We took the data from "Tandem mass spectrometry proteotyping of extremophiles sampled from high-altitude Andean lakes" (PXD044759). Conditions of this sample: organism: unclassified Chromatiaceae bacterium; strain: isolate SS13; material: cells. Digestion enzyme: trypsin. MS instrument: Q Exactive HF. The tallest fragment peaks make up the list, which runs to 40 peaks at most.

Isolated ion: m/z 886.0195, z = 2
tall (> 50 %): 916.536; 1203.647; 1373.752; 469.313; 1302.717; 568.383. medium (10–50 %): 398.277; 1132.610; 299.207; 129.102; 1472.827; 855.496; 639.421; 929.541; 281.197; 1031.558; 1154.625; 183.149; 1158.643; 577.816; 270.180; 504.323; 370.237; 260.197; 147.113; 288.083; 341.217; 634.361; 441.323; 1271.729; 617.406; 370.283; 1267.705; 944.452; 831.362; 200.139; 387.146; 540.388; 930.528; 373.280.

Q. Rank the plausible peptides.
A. KAVVAVATDPMALMLLK
Assignment confidence: highly likely

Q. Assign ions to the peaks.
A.
147.113,y1
260.197,y2
373.280,y3
504.323,y4
617.406,y5
916.536,y8
1031.558,y9
1132.610,y10
1203.647,y11
1302.717,y12
1373.752,y13
1472.827,y14
200.139,b2
299.207,b3
398.277,b4
469.313,b5
568.383,b6
639.421,b7
855.496,b9
1154.625,b12
577.816,b12^2
1267.705,b13
634.361,b13^2
129.102,y1-H2O
281.197,b3-H2O
370.283,a4
540.388,a6
270.180,int. AVV
341.217,int. AVVA

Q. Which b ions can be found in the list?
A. b2, b3, b4, b5, b6, b7, b9, b12 and b13.

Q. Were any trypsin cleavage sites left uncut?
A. Yes, 1; the enzyme did not cut after K1.